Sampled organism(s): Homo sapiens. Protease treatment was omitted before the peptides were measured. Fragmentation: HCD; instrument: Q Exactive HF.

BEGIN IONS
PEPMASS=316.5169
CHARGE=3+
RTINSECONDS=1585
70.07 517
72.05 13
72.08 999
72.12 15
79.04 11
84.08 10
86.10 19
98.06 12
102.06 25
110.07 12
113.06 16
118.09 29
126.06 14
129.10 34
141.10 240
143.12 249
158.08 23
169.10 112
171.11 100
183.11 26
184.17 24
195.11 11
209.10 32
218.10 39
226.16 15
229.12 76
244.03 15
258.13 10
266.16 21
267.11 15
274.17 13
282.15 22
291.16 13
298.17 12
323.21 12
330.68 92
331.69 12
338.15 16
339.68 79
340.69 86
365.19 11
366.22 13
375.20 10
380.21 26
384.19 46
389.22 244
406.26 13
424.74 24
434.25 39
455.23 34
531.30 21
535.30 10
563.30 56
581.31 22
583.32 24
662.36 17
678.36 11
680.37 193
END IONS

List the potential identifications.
{"VAPPKAHEV": "99%"}

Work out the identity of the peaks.
Imm-P: 70.07
Imm-V: 72.08
Imm-K-NH3: 84.08
Imm-E: 102.06
Imm-H: 110.07
y1: 118.09
int AP-CO: 141.10
a2: 143.12
int AP: 169.10
b2: 171.11
int PP: 195.11
int AH: 209.10
int PK: 226.16
y2-H2O: 229.12
int HE: 267.11
b6-NH3++: 274.17
int PPK: 323.21
y6-H2O++: 331.69
int AHE: 338.15
y6++: 340.69
y7-H2O++: 380.21
y3: 384.19
y7++: 389.22
y8++: 424.74
int PKAH: 434.25
y4: 455.23
int PPKAH: 531.30
int PKAHE: 563.30
y5: 583.32
y6-H2O: 662.36
y6: 680.37

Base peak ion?
m/z 72.08 corresponds to Imm-V, i.e. the immonium ion of valine.

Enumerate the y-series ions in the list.
y1, y3, y4, y5, y6, y7 and y8.

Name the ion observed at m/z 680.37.
The ion at m/z 680.37 is y6, corresponding to the last 6 residues (PKAHEV), charge 1+.